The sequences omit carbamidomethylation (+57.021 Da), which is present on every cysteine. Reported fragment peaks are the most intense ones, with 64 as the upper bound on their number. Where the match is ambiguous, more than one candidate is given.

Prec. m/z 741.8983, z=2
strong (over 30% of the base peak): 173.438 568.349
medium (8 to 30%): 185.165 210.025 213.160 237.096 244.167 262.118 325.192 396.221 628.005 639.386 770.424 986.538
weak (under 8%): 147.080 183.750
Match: VIEEELMAPVQPK
Chance of being right: 0.90
Chemical formula: C66H111N15O21S | Mass error: +1.4 ppm | Matched intensity: 35% | Species: Mus musculus | Stretches of unproven order: V1-I2, E3-L6, P9-Q11, P12-K13
Identified fragments: 244.17 -> y2 | 568.35 -> y5 | 639.39 -> y6 | 770.42 -> y7 | 213.16 -> b2 | 185.17 -> a2

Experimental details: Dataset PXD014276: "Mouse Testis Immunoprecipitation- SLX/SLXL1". The sample was sourced from Mus musculus. Sample conditions: material: testis lysate; treatment: SLX/SLXL1 antibody immunoprecipitation. Proteolysis was carried out with trypsin. The fragments were produced by HCD.